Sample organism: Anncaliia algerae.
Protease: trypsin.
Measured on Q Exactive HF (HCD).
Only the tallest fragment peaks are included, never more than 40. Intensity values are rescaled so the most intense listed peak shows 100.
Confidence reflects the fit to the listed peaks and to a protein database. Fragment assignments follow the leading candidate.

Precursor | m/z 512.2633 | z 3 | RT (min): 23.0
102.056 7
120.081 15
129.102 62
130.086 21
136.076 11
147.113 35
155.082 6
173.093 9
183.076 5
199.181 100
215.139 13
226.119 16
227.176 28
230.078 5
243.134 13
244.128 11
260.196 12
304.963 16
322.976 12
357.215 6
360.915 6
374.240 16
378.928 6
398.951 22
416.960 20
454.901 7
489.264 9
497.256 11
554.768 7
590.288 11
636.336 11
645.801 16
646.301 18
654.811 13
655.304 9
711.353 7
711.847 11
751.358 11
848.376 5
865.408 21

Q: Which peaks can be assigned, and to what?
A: 147.113 y1 +K, 260.196 y2 +L, 374.240 y3 +N, 489.264 y4 +D, 636.336 y5 +F, 751.358 y6 +D, 865.408 y7 +N, 497.256 y8++ +K, 554.768 y9++ +D, 590.288 y10++ +A, 654.811 y11++ +E, 711.353 y12++ +L, 227.176 b2 +LL, 129.102 y1-H2O, 130.086 y1-NH3, 357.215 y3-NH3, 848.376 y7-NH3, 645.801 y11-H2O++, 646.301 y11-NH3++, 199.181 a2, 215.139 LE-CO internal, 230.078 ND internal, 243.134 LE internal, 244.128 DK internal, 102.056 Imm-E, 120.081 Imm-F

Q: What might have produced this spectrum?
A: LLEADKNDFDNLK (very strong, 99%)

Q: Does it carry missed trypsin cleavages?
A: The number of missed sites is 1: after K6.